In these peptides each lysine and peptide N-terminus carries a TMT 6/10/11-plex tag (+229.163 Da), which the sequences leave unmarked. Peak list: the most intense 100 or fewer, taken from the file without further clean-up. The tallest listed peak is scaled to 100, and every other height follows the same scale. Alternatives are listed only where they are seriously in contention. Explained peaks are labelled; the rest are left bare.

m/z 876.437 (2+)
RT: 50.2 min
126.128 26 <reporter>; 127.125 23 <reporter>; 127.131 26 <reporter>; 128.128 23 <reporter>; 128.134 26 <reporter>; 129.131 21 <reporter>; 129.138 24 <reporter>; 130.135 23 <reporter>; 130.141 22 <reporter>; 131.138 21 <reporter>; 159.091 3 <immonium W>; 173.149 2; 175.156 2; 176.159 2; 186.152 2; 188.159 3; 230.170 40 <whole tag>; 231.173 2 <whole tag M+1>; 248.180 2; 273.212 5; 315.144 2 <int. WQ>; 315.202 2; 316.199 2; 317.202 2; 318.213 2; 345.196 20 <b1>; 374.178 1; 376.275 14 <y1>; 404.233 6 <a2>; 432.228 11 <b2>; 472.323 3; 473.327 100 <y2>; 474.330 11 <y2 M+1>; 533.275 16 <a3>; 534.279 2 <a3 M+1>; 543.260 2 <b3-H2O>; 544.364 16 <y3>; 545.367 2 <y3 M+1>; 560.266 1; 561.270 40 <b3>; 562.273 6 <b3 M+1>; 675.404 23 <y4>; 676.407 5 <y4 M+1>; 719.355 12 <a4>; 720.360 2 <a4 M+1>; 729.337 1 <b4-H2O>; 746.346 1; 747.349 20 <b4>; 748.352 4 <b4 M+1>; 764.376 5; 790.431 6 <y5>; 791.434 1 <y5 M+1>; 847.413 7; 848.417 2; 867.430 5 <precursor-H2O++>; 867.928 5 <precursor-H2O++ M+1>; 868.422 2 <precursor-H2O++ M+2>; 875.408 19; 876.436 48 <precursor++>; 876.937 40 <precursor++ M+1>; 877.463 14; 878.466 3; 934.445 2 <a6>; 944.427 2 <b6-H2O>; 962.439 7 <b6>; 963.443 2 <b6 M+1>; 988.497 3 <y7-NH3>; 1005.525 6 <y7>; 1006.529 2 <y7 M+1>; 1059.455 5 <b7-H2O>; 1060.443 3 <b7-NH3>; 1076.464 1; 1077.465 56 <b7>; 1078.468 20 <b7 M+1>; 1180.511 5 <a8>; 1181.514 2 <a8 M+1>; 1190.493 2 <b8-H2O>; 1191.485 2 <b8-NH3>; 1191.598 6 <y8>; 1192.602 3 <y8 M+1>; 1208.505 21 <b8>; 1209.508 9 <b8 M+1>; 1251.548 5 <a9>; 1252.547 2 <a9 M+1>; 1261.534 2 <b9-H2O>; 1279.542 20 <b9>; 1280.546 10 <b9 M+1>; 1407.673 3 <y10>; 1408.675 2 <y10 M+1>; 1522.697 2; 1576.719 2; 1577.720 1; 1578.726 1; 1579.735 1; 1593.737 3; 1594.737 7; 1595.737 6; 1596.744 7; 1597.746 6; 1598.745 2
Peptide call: DSEWQSDMAPK (0.99)
Formula: C70[13C]8H120N16[15N]2O25S
Monoisotopic mass: 1750.8602 Da
Bond coverage: 9 of 10
Species: Drosophila melanogaster
Order not fixed by the main ion series: Q5-S6

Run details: Sample: Drosophila melanogaster. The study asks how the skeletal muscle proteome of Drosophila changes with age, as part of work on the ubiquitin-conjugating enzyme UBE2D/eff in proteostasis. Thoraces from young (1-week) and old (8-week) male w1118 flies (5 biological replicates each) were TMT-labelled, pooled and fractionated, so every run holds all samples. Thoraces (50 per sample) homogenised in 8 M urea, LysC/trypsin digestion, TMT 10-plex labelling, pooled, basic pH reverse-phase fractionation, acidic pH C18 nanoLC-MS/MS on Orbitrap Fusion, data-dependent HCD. Cleavage enzyme: trypsin. Tandem mass spectra were obtained on Orbitrap Fusion by means of HCD fragmentation.